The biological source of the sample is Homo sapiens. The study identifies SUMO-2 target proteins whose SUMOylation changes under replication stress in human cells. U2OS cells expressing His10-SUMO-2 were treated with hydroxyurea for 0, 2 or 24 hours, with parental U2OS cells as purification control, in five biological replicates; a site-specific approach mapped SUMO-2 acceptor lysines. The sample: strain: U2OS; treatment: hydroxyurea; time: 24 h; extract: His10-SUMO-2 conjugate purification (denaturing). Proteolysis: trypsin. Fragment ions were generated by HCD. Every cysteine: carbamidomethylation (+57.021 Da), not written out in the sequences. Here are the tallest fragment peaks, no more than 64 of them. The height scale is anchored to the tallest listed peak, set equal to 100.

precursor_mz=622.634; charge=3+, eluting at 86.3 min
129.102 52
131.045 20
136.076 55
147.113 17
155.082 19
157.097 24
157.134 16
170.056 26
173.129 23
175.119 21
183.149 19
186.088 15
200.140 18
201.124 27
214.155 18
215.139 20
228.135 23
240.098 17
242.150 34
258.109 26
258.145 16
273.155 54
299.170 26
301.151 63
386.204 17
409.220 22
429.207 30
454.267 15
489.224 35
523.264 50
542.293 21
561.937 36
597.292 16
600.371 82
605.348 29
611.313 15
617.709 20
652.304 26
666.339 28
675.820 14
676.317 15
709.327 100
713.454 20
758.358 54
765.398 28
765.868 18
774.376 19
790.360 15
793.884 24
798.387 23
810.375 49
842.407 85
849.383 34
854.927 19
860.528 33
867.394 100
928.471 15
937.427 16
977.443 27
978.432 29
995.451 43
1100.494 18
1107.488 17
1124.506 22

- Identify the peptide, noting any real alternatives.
  [+43.0058]-SGLQLSLEQGTGENSFR
Probability: 0.90
Could also be: -

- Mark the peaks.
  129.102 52 unassigned
131.045 20 b1
136.076 55 unassigned
147.113 17 unassigned
155.082 19 unassigned
157.097 24 unassigned
157.134 16 unassigned
170.056 26 b2-H2O
173.129 23 int. LS-CO
175.119 21 y1
183.149 19 unassigned
186.088 15 int. QG
200.140 18 unassigned
201.124 27 int. LS
214.155 18 int. LQ-CO
215.139 20 unassigned
228.135 23 unassigned
240.098 17 int. EQ-H2O
242.150 34 int. LQ
258.109 26 int. EQ
258.145 16 unassigned
273.155 54 a3
299.170 26 int. GLQ
301.151 63 b3
386.204 17 unassigned
409.220 22 y3
429.207 30 b4
454.267 15 unassigned
489.224 35 y9-H2O++
523.264 50 y4
542.293 21 b5
561.937 36 unassigned
597.292 16 unassigned
600.371 82 unassigned
605.348 29 unassigned
611.313 15 b6-H2O
617.709 20 unassigned
652.304 26 y5
666.339 28 unassigned
675.820 14 unassigned
676.317 15 unassigned
709.327 100 y6
713.454 20 unassigned
758.358 54 unassigned
765.398 28 unassigned
765.868 18 unassigned
774.376 19 y14-H2O++
790.360 15 unassigned
793.884 24 unassigned
798.387 23 unassigned
810.375 49 y7
842.407 85 unassigned
849.383 34 y8-H2O
854.927 19 unassigned
860.528 33 unassigned
867.394 100 y8
928.471 15 unassigned
937.427 16 unassigned
977.443 27 y9-H2O
978.432 29 y9-NH3
995.451 43 y9
1100.494 18 unassigned
1107.488 17 unassigned
1124.506 22 y10

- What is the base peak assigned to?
  m/z 709.327 is assigned as y6, that is, the last 6 residues (GENSFR), charge 1+.